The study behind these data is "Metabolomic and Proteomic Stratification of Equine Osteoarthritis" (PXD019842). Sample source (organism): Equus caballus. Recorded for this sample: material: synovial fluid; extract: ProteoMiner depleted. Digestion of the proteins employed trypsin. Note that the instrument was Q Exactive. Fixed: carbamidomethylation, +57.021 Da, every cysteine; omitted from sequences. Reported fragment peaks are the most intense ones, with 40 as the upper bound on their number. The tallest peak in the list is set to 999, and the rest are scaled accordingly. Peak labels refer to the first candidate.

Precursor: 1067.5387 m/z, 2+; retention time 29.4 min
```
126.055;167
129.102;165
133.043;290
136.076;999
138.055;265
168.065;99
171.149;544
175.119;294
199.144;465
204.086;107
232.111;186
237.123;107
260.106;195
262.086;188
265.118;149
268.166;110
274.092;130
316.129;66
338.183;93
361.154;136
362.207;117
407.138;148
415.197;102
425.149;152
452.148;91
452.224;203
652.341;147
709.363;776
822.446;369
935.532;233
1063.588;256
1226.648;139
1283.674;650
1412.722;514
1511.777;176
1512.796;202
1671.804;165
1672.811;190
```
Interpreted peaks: 175.119 [y1], 338.183 [y2], 452.224 [y3], 652.341 [y5], 709.363 [y6], 822.446 [y7], 935.532 [y8], 1063.588 [y9], 1226.648 [y10], 1283.674 [y11], 1412.722 [y12], 1511.777 [y13], 1671.804 [y14], 199.144 [b2], 362.207 [b3], 171.149 [a2], 232.111 [int. CV-CO], 237.123 [int. YT-CO], 260.106 [int. CV], 262.086 [int. TC], 265.118 [int. YT], 361.154 [int. TCV], 407.138 [int. YTC-H2O], 425.149 [int. YTC], 133.043 [imm C(cam)], 136.076 [imm Y], 1672.811 [y14 13C]
Suggested sequence: VVYTCVEGYQLIGSINYR (99%)
Formula: C96H148N24O29S
Calculated mass: 2133.0565 Da
Error: +3.0 ppm
Bonds covered: 15 of 17
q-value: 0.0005
Observed mass: 2133.063 Da